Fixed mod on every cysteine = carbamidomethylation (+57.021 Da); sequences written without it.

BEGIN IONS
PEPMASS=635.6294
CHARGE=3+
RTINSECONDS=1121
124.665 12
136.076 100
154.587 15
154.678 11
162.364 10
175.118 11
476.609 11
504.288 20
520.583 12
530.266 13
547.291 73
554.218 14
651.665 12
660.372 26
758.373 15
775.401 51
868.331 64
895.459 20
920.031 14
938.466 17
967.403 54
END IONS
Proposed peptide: GEHTEAEGGVYDISNK(carb)R
Chance of being right: 40%
Precursor neutral mass: 1903.866 Da
Peak annotations: 136.08 is Imm-Y, 547.29 is y4, 868.33 is b9, 967.40 is b10, 775.40 is y6, 660.37 is y5, 938.47 is y7, 758.37 is y6-NH3, 554.22 is b5, 530.27 is y4-NH3, 175.12 is y1

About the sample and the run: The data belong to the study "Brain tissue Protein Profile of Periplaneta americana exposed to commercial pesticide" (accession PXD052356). The sample is from Periplaneta americana. Proteome of brain tissue from American cockroaches killed by exposure to a commercial pesticide (Laxman Rekha) was profiled to identify proteins expressed under pesticide stress. A single pooled brain lysate from treated insects was analysed. Sample details: material: brain tissue; treatment: commercial pesticide (Laxman Rekha). Proteolytic enzyme: trypsin. Fragment spectra were generated by HCD and measured on Q Exactive.